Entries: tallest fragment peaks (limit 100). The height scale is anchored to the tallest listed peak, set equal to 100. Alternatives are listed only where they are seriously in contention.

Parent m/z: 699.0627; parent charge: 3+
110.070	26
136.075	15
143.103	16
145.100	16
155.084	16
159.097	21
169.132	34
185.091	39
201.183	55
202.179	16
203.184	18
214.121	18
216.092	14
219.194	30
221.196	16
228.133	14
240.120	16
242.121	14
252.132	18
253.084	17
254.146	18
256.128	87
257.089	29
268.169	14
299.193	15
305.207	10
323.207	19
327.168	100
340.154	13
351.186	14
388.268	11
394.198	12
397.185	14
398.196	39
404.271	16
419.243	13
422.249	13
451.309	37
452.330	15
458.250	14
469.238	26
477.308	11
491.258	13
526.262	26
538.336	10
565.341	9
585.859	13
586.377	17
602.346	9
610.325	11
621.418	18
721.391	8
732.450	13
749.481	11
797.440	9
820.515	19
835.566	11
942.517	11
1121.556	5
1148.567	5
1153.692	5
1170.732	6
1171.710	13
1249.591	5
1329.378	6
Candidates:
- [+42.0106]-AAAAAAGAASGLPGPVAQGLK[+304.2054]: 0.99
Modified residues: acetylation on the N-terminus and an iTRAQ 8-plex tag on K21
Calculated monoisotopic mass: 2094.1740 Da
Precursor error: -3.7 ppm
Backbone bonds with an ion: 10 of 20
From protein: Importin 9 (Ipo9, D4A857)
Organism: Rattus norvegicus
Annotation:
b4: 327.168
b3: 256.128
b2: 185.091
b5: 398.196
b6: 469.238
b7: 526.262
y5: 820.515
internal-GPV: 254.146
y3: 621.418
internal-PGP: 252.132
a3: 228.133
y9^2+: 585.859
y4-NH3: 732.450
y4: 749.481
y9-NH3: 1153.692

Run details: The biological material was derived from Rattus norvegicus. Sample details: strain: Sprague-Dawley; material: whole brain tissue; time: 24 h after surgery; mixed groups: cecal ligation and puncture sepsis and sham surgery. The peptides come from proteins digested with trypsin. Mass spectrometer used: TripleTOF 5600.